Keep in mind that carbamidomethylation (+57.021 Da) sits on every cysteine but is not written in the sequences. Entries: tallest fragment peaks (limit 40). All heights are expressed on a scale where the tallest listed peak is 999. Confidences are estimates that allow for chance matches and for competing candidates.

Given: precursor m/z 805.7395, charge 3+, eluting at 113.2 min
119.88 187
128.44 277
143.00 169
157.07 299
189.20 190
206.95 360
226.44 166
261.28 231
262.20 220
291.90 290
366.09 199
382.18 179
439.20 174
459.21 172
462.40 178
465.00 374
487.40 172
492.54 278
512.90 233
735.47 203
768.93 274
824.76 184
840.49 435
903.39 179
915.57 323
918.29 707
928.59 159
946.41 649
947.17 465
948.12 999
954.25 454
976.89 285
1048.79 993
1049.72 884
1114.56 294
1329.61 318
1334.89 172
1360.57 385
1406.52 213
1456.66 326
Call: STMGFGFTIIGGDRPDEFLQVK - 90%
Chemical formula: C109H167N27O33S
Error: +1.1 ppm
Cleavages seen: 6 of 21
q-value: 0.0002
Source protein: Membrane-associated guanylate kinase, WW and PDZ domain-containing protein 3 (MAGI3, Q5TCQ9)
Position in protein: 416-437
Precursor neutral mass: 2414.197 Da
Stretches of unproven order: S1-M3, G4-F5, F7-I10, G11-D16, E17-F18, L19-K22
Peak identities:
immonium F: 119.88
b2 or b4^2+: 189.20
y6^2+: 382.18
y4: 487.40
y16^2+: 918.29
y17^2+: 946.41
y19^2+: 1048.79
y9-NH3 or y20^2+: 1114.56
y12: 1360.57

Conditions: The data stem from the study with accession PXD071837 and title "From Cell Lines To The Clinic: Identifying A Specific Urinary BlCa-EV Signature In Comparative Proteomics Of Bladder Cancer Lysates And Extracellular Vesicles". Source species: Homo sapiens. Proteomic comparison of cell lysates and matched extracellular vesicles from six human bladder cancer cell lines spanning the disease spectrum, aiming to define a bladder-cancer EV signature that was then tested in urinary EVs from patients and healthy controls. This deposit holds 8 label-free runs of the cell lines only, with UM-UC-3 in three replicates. The protease used was trypsin. Fragmentation by HCD; spectra measured on Orbitrap Eclipse. Fragments were measured at unit resolution, so match them within 0.5 m/z.